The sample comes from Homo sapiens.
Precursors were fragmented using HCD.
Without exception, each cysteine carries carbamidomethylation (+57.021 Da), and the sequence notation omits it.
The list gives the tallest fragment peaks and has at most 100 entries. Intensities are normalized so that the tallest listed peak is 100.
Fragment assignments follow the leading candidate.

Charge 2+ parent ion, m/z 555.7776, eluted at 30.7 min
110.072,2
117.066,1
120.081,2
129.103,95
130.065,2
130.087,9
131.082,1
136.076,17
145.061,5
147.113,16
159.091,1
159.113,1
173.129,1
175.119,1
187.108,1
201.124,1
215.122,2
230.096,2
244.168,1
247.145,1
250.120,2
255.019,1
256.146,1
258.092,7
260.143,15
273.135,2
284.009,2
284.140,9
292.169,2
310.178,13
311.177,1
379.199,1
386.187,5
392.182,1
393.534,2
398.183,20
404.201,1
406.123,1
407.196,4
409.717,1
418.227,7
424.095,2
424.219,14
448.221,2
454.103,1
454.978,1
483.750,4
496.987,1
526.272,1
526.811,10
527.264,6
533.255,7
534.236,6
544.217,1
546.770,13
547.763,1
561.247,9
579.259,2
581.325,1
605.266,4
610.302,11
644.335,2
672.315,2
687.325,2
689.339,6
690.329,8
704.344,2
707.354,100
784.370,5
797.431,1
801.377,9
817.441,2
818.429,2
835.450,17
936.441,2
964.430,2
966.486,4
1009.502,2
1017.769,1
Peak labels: a2 at 117.066, y1-H2O at 129.103, y1-NH3 at 130.087, Imm-Y at 136.076, b2 at 145.061, y1 at 147.113, Imm-W at 159.091, PW-CO internal at 256.146, b3-H2O at 258.092, MK internal at 260.143, PW internal at 284.140, y2-H2O at 292.169, y2 at 310.178, b4-H2O at 386.187, b7-H2O^2 at 392.182, PWN internal at 398.183, b4 at 404.201, y3-NH3 at 407.196, y6-NH3^2 at 409.717, y6^2 at 418.227, y3 at 424.219, y7^2 at 483.750, y8^2 at 527.264, precursor-H2O^2 at 546.770, PWNY internal at 561.247, y4 at 610.302, b6 at 687.325, y5-NH3 at 690.329, y5 at 707.354, b7 at 801.377, y6-NH3 at 818.429, y6 at 835.450, a8 at 936.441, b8 at 964.430, y7 at 966.486
Candidates, best first:
  GSMKPWNYK (0.99)
Mass error: +7.1 ppm | Explained intensity: 81% | Cleavages seen: 8 of 8 | From protein: Glycogenin-2 (GYG2, O15488) | Taxon: Homo sapiens | Neutral mass: 1109.541 Da | Residues whose order the peaks leave open: none